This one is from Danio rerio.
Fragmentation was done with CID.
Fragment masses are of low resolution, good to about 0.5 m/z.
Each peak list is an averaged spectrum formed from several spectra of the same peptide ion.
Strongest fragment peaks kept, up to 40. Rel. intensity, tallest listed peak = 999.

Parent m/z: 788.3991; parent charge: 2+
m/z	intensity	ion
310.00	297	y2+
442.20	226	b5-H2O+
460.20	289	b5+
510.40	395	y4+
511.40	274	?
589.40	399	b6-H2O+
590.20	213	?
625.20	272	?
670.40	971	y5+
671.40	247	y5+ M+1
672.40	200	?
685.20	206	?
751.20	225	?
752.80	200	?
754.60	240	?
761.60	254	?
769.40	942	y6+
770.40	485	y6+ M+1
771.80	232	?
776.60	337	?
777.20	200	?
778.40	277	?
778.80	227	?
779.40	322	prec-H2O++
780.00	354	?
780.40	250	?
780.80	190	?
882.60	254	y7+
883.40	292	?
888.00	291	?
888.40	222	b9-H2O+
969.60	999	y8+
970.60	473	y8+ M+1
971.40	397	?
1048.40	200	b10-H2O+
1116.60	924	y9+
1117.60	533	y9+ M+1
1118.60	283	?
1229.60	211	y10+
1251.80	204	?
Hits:
* AMGSLFSLVC[Carbamidomethyl]SLYK - 99%
Modifications: carbamidomethylation on C10
Molecular formula: C71H114N16O20S2
Calculated monoisotopic mass: 1574.7837 Da
Share of listed intensity explained: 60%
Backbone bonds with an ion: 8 of 13
Protein match: Gamma-interferon-inducible lysosomal thiol reductase (ifi30, Q5XJN2)
Residues: 221-234